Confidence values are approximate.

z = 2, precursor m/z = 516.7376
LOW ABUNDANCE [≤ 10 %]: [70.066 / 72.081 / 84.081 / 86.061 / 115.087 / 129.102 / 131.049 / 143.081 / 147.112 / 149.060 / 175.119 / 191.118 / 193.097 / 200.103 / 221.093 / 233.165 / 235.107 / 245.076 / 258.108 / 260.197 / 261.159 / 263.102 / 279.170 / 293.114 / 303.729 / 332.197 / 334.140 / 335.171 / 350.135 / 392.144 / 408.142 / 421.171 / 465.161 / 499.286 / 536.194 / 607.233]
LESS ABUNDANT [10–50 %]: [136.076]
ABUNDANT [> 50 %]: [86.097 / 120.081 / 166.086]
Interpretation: AAGYEDFLF, 0.95
Monoisotopic mass: 1031.4600 Da
Precursor error: +0.6 ppm
Share of listed intensity explained: 85%
Bond coverage: 5 of 8
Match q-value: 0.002
Measured neutral mass: 1031.461 Da
Specificity: one end was not made by the enzyme
Residues the ladder does not order: Y4-D6
Marked peaks:
166.086	y1 +F
279.170	y2 +L
143.081	b2 +AA
200.103	b3 +G
607.233	b6 +YED
261.159	y2-H2O
115.087	a2
193.097	int GY-CO
221.093	int GY
235.107	int DF-CO
245.076	int ED
263.102	int DF
293.114	int YE
350.135	int GYE
392.144	int EDF
408.142	int YED
421.171	int AGYE
465.161	int GYED
86.097	immonium L/I
120.081	immonium F
136.076	immonium Y

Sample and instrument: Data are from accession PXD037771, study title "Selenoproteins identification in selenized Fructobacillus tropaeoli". Material from Fructobacillus tropaeoli was analysed. Conditions of this sample: strain: CRL 2034; material: cell-free extract; medium: MRSf; time: 24 h growth; extract: size-exclusion chromatography selenium peak fraction, trypsin digest. Cleavage enzyme: trypsin. Acquired on Q Exactive HF with HCD.